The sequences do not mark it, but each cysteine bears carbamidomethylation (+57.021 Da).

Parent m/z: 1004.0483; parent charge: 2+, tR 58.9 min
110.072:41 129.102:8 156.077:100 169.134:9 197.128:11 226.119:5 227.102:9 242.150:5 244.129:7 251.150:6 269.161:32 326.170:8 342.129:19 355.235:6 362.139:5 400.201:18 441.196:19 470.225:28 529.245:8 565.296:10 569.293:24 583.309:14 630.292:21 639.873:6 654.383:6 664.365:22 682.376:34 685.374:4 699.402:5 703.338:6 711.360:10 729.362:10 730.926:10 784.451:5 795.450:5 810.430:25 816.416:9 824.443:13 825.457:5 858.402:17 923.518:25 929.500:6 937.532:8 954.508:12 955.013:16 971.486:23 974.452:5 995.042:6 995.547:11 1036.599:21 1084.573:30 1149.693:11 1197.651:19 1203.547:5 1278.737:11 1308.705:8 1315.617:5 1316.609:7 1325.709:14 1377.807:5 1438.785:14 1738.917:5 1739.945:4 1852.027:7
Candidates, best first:
#1 VPEDKLQIIIEVTEMLH (confident, 99%)
Modifications: none | Formula: C90H151N21O28S | Protein: Geranylgeranyl pyrophosphate synthase (GGPS1, O95749) | Organism: Homo sapiens | Precursor neutral mass: 2006.082 Da | Residues the ladder does not order: none
Peak identities:
110.072 41 imm(H)
129.102 8 n/a
156.077 100 y1
169.134 9 a2
197.128 11 b2
226.119 5 n/a
227.102 9 int(PE)
242.150 5 int(LQ)
244.129 7 int(DK)
251.150 6 y2-18
269.161 32 y2
326.170 8 b3
342.129 19 int(PED)
355.235 6 int(LQI)
362.139 5 int(TEM)
400.201 18 y3
441.196 19 b4
470.225 28 int(PEDK)
529.245 8 y4
565.296 10 n/a
569.293 24 b5
583.309 14 int(PEDKL)
630.292 21 y5
639.873 6 b11(2+)
654.383 6 a6
664.365 22 b6-18
682.376 34 b6
685.374 4 n/a
699.402 5 n/a
703.338 6 n/a
711.360 10 n/a
729.362 10 y6
730.926 10 b13-18(2+)
784.451 5 n/a
795.450 5 b14-18(2+)
810.430 25 b7
816.416 9 n/a
824.443 13 n/a
825.457 5 n/a
858.402 17 y7
923.518 25 b8
929.500 6 n/a
937.532 8 n/a
954.508 12 y16(2+)
955.013 16 y16(2+)+i
971.486 23 y8
974.452 5 n/a
995.042 6 prec-18(2+)
995.547 11 prec-18(2+)+i
1036.599 21 b9
1084.573 30 y9
1149.693 11 b10
1197.651 19 y10
1203.547 5 n/a
1278.737 11 b11
1308.705 8 n/a
1315.617 5 n/a
1316.609 7 n/a
1325.709 14 y11
1377.807 5 b12
1438.785 14 y12
1738.917 5 b15
1739.945 4 n/a
1852.027 7 b16

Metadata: Origin (species): Homo sapiens. Spectra were acquired by HCD fragmentation.